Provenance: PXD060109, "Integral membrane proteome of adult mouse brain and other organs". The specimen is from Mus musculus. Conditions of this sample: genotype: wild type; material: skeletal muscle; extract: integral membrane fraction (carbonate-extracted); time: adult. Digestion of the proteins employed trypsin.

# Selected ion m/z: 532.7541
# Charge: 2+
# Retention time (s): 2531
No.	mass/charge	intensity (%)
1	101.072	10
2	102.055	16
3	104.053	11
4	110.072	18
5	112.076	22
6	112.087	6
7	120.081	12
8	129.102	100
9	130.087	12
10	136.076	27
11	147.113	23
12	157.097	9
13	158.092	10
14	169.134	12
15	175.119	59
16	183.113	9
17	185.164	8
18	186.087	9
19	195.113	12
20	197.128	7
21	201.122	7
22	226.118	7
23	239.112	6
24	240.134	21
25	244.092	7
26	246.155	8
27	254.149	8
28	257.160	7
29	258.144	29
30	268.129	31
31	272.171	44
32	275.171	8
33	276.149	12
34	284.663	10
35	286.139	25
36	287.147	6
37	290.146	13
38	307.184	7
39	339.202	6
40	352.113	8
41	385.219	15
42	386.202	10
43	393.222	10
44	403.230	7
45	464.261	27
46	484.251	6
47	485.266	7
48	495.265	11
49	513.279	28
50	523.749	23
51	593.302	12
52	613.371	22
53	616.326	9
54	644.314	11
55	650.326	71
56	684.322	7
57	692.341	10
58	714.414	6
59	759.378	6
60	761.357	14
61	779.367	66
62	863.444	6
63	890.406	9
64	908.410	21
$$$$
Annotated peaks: y1 +R 175.119; y2 +A 246.155; y3 +F 393.222; y4 +A 464.261; y5 +E 593.302; y6 +G 650.326; y7 +E 779.367; y8 +E 908.410; b1 +[Formyl]-K 157.097; b2 +E 286.139; y1-NH3 158.092; y7-H2O 761.357; b2-H2O 268.129; a1 129.102; a2 258.144; parent-H2O^2 523.749; Imm-E 102.055; Imm-R-NH3 112.087; Imm-F 120.081
Proposed sequence: [Formyl]-KEEGEAFAR
Assignment confidence: 75%
Also possible: K[Formyl]EEGEAFAR [15%]
Same sequence; the site is what is uncertain.
Precursor neutral mass: 1063.494 Da